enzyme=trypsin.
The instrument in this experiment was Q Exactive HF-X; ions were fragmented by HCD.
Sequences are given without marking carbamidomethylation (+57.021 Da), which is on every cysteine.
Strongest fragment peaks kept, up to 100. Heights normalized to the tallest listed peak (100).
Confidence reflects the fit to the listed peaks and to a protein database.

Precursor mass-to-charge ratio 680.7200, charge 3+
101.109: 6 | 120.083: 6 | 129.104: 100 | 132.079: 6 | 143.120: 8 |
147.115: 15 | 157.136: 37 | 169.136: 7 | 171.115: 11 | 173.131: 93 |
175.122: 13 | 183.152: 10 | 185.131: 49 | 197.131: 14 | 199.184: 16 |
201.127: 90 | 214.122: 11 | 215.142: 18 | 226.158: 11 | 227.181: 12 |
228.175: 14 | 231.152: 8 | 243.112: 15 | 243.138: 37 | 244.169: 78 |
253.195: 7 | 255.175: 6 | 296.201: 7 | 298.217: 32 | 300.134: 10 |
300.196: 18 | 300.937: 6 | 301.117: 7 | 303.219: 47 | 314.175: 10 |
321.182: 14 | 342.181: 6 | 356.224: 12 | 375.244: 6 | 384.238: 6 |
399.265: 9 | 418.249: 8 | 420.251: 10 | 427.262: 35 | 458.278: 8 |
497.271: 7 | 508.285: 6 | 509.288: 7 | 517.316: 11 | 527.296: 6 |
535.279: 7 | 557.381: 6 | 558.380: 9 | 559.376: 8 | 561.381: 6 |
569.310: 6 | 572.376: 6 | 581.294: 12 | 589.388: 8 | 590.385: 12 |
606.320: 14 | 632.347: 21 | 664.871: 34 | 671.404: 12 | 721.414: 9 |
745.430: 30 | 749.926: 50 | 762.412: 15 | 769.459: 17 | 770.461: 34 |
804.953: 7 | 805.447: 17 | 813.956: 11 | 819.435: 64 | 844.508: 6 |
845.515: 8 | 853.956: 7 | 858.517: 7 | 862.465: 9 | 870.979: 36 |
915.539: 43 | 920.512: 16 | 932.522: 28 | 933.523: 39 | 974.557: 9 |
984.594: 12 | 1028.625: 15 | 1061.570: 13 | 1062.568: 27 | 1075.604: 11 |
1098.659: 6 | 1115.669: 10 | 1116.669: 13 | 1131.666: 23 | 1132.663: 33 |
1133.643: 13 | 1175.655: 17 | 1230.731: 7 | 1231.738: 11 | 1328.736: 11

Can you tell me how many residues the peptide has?
Length: 19 residues.

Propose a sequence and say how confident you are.
SLVNQGIGNELGIIDVDKR
How sure: secure

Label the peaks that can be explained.
K immonium	101.11
a2	173.13
y1	175.12
b2	201.13
internal NQG	300.13
b3	300.20
internal GNE	301.12
y2	303.22
internal VNQ	342.18
y3	418.25
y8^2+	458.28
y4	517.32
y5	632.35
y12^2+	664.87
y13^2+	721.41
y6	745.43
y14^2+	749.93
y15-H2O^2+	804.95
y15-NH3^2+	805.45
y15^2+	813.96
y7	858.52
y16-NH3^2+	862.47
y16^2+	870.98
y8	915.54
y17^2+	920.51
b18^2+	933.52
y9	1028.63
y12	1328.74

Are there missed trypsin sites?
The count is 1, after K18.

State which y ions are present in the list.
y1, y2, y3, y4, y5, y6, y7, y8, y9, y12, y13, y14, y15, y16 and y17.

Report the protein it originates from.
L-lactate dehydrogenase (ldh, A0A2X0QQL6, Brochothrix thermosphacta), residues 26 to 44.

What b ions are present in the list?
b2, b3 and b18.